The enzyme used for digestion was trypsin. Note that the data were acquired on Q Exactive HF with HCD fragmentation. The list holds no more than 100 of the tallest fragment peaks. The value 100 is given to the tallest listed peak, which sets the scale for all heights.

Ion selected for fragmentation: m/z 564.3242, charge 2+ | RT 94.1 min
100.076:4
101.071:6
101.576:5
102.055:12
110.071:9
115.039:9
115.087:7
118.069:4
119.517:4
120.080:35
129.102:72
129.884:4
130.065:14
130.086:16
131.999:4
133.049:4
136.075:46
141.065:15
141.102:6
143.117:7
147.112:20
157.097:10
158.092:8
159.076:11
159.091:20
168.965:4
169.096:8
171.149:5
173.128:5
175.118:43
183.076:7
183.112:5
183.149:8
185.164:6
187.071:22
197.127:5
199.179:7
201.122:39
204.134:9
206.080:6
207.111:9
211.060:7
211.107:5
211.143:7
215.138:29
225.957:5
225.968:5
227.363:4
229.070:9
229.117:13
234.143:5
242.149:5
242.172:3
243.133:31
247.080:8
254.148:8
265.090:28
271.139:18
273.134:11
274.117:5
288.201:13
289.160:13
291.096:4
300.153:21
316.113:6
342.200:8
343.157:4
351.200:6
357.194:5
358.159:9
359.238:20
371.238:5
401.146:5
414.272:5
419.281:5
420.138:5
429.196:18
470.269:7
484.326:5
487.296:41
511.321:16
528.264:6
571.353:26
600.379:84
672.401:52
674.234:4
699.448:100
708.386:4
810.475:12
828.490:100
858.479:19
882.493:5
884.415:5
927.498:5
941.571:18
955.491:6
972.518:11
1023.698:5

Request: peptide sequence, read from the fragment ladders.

The precursor appears at m/z 564.3242 with charge 2+; its neutral mass is 1126.634 Da.

For the y series, read from the C-terminus and start from water plus a proton (19.018):
y1 175.118: +156.100 = R
y2 288.201: +113.083 = L/I
y3 359.238: +71.037 = A
y4 487.296: +128.058 = Q
y5 600.379: +113.083 = L/I
y6 699.448: +99.069 = V
y7 828.490: +129.042 = E
y8 941.571: +113.081 = L/I
How far from the last y ion to MH+? 186.07 = a gap (could be W, or A + D, or E + G, in either order)

b ladder as read from the N-terminus, with a proton (1.007) as the base:
b? 187.071: +186.064 = a gap (could be W, or A + D, or E + G, in either order)
b? 300.153: +113.082 = L/I
b? 429.196: +129.043 = E
b? 528.264: +99.068 = V

Reading, N- to C-terminus: [186.064]LEVLQALR (unresolved stretches are given as masses). L stands for leucine or isoleucine, which have the same mass.

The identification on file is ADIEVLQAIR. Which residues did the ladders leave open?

AD accounts for the 186.064 gap (calc. 186.064).
The peptide's calculated mass is 1126.635 Da.

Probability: 99%
Matched peaks:
imm Q	101.071
imm E	102.055
y1-NH3	158.092
a2	159.076
y1	175.118
b2	187.071
y2	288.201
b3	300.153
internal-IEV	342.200
internal-DIE	358.159
y3	359.238
b4	429.196
y4-NH3	470.269
y4	487.296
b5	528.264
y5	600.379
y6	699.448
y7-H2O	810.475
y7	828.490
y8	941.571